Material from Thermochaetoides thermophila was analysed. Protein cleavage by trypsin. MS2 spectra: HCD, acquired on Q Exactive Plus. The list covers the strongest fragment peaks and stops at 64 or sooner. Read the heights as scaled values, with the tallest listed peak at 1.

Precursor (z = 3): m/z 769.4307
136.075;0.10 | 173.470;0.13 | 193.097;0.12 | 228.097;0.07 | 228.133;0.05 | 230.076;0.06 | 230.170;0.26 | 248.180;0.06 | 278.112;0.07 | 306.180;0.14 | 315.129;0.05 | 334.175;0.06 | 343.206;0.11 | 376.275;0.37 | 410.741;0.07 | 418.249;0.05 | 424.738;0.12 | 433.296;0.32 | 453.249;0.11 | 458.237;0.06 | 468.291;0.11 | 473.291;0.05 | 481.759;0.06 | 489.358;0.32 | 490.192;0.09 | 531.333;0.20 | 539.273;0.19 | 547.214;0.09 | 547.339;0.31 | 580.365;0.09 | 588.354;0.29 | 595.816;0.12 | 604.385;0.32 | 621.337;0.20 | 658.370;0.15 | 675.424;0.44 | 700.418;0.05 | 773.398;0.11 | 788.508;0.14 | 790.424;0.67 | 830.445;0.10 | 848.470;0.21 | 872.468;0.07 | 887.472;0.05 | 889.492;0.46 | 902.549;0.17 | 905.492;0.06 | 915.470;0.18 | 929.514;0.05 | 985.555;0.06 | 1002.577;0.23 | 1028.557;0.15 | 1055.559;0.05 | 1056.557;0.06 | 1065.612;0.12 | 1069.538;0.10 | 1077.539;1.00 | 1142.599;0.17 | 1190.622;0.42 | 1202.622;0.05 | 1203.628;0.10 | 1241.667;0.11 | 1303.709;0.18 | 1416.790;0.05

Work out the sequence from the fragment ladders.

In neutral form, the 3+ precursor at m/z 769.4307 has a mass of 2305.270 Da.

y ions, from the C-terminus, starting at water plus a proton (19.018):
y1 376.275: +357.257 = K(+229.16)
y2 489.358: +113.083 = L/I
y3 604.385: +115.027 = D
y4 675.424: +71.039 = A
y5 788.508: +113.084 = L/I
y6 902.549: +114.041 = N
y7 1065.612: +163.063 = Y
Spacing between the final y ion and MH+: 1240.67 = a gap (residues unknown)

Start at 1.007 (a proton) and follow the b series from the N-terminus:
b ion 228.097: +227.090 = a gap (residues unknown)
b ion 315.129: +87.032 = S
b ion 915.470: +600.341 = a gap (residues unknown)
b ion 1028.557: +113.087 = L/I
b ion 1142.599: +114.042 = N
b ion 1241.667: +99.068 = V

These singly charged ions give only part of the sequence: [gap 227.090]S[gap 600.341]LNVYNLADLK[+229.1629]. L stands for leucine or isoleucine, which have the same mass.

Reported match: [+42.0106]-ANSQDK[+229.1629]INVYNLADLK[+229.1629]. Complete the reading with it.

Gap 227.090 -> [+42.0106]-AN (227.091)
Gap 600.341 -> QDK[+229.1629] (600.343)
The peptide's calculated mass is 2305.268 Da.

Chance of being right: 0.99
Peak labels: 136.08 is imm. Y, 228.10 is b2, 230.17 is intact tag, 315.13 is b3, 376.28 is y1, 458.24 is b6^2+, 489.36 is y2, 604.39 is y3, 621.34 is b9^2+, 675.42 is y4, 700.42 is internal DK[+229.1629]IN, 788.51 is y5, 887.47 is a6, 902.55 is y6, 915.47 is b6, 1028.56 is b7, 1065.61 is y7, 1142.60 is b8, 1241.67 is b9
Likely also present: [+229.1629]-STLGPYGGDLLLVDQNGK[+229.1629] [z=3] - 418.25 is b2, 433.30 is y2, 531.33 is b3, 547.34 is y3, 588.35 is b4, 790.42 is y5, 848.47 is b6, 889.49 is y6, 905.49 is b7, 1002.58 is y7, 1077.54 is b9, 1190.62 is b10, 1303.71 is b11, 1416.79 is b12